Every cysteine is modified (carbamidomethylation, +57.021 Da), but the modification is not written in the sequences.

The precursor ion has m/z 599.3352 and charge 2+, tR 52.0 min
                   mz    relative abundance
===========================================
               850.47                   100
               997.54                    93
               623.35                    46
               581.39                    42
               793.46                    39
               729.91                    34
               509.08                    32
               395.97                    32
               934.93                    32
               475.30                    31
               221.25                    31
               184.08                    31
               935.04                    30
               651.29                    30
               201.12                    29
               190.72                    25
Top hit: SIFGGITSLFR
Match confidence: 90%
Modifications: none; Elemental formula: C56H88N14O15; Theoretical neutral mass: 1196.6554 Da; Explained intensity: 47%; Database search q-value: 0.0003; From protein: Nucleoporin NUP152 (NUP152, G0SDP9); Organism: Chaetomium thermophilum; Precursor neutral mass: 1196.656 Da
Fragment matches: b2 at 201.12; y5 at 623.35; y7 at 793.46; y8 at 850.47; y9 at 997.54

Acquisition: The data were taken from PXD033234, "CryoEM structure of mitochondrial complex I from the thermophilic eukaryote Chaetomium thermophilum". The biological source of the sample is Thermochaetoides thermophila. Recorded for this sample: material: purified mitochondrial complex I. Enzyme used for proteolysis: trypsin. MS/MS on Orbitrap Fusion Lumos, fragmentation by HCD.